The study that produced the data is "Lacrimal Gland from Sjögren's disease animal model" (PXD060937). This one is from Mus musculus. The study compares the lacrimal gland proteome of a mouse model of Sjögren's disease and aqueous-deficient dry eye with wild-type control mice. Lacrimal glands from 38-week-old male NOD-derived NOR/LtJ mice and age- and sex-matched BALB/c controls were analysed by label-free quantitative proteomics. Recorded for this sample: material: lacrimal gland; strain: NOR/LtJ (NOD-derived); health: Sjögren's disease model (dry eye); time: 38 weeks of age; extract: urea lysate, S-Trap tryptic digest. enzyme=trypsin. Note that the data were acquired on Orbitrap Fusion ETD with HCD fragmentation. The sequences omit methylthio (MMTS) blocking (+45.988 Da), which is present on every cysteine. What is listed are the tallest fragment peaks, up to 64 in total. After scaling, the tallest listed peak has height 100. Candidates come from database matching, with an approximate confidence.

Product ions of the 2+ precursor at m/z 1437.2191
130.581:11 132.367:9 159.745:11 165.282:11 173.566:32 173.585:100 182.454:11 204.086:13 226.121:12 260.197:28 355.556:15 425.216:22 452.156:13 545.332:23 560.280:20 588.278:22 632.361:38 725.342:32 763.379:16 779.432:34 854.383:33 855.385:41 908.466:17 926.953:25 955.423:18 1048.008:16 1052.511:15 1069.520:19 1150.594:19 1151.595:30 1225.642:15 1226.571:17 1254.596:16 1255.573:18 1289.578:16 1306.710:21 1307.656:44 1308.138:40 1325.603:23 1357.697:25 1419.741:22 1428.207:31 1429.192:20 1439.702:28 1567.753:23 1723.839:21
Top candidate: SISHYHETLGEALQ[Deamidated]GVELEFSGLDIK
Est. probability: 75%
Competing matches: something unlisted [25%]
Neutral mass: 2872.424 Da
Annotation:
260.197	y2
545.332	y5
632.361	y6
779.432	y7
908.466	y8
1150.594	y10
1306.710	y12
425.216	b4
588.278	b5
725.342	b6
854.383	b7
955.423	b8
1254.596	b11
1325.603	b12
1567.753	b14
1723.839	b16
926.953	b17++
1048.008	b19++
1428.207	p-H2O++